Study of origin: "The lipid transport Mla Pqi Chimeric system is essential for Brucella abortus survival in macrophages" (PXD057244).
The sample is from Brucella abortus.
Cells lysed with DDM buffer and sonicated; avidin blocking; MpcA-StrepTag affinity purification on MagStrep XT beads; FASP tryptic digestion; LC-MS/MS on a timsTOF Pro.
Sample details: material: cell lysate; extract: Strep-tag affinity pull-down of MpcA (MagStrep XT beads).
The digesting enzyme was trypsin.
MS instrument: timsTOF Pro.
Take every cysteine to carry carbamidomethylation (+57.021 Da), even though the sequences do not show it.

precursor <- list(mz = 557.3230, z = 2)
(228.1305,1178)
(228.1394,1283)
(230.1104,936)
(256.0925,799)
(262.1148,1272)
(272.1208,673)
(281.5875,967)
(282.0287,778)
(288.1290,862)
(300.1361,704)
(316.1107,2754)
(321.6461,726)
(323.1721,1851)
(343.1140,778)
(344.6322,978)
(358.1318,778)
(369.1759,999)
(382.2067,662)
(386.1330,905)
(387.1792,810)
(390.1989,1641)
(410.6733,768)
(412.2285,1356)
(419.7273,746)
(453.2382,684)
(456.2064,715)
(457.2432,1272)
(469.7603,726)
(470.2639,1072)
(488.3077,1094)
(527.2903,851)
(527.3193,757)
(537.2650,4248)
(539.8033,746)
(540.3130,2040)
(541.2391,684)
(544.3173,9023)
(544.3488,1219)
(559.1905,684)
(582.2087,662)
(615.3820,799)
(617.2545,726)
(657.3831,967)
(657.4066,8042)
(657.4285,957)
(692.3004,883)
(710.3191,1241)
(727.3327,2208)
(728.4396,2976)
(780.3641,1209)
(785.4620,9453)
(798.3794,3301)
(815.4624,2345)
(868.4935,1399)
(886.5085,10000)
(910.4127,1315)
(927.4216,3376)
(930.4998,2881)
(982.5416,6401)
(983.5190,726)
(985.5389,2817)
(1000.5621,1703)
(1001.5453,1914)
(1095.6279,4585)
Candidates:
1) INTGALGNVVR (prob. 99%)
PTMs: none | Formula: C47H84N16O15 | Calculated mass: 1112.6302 Da | Precursor mass error: +1.1 ppm | Taxon: Brucella abortus | Neutral mass: 1112.631 Da
Fragment annotation:
(228.1305,1178) = b2
(228.1394,1283) = ?
(230.1104,936) = ?
(256.0925,799) = ?
(262.1148,1272) = ?
(272.1208,673) = ?
(281.5875,967) = ?
(282.0287,778) = ?
(288.1290,862) = ?
(300.1361,704) = ?
(316.1107,2754) = ?
(321.6461,726) = ?
(323.1721,1851) = ?
(343.1140,778) = ?
(344.6322,978) = ?
(358.1318,778) = ?
(369.1759,999) = b4-NH3
(382.2067,662) = ?
(386.1330,905) = ?
(387.1792,810) = ?
(390.1989,1641) = ?
(410.6733,768) = ?
(412.2285,1356) = ?
(419.7273,746) = ?
(453.2382,684) = ?
(456.2064,715) = ?
(457.2432,1272) = b5
(469.7603,726) = ?
(470.2639,1072) = y4-NH3
(488.3077,1094) = ?
(527.2903,851) = y5-NH3
(527.3193,757) = ?
(537.2650,4248) = ?
(539.8033,746) = ?
(540.3130,2040) = ?
(541.2391,684) = ?
(544.3173,9023) = y5
(544.3488,1219) = ?
(559.1905,684) = ?
(582.2087,662) = ?
(615.3820,799) = ?
(617.2545,726) = ?
(657.3831,967) = ?
(657.4066,8042) = y6
(657.4285,957) = ?
(692.3004,883) = ?
(710.3191,1241) = ?
(727.3327,2208) = ?
(728.4396,2976) = y7
(780.3641,1209) = ?
(785.4620,9453) = y8
(798.3794,3301) = ?
(815.4624,2345) = ?
(868.4935,1399) = y9-H2O
(886.5085,10000) = y9
(910.4127,1315) = ?
(927.4216,3376) = ?
(930.4998,2881) = ?
(982.5416,6401) = y10-H2O
(983.5190,726) = y10-NH3
(985.5389,2817) = ?
(1000.5621,1703) = y10
(1001.5453,1914) = ?
(1095.6279,4585) = ?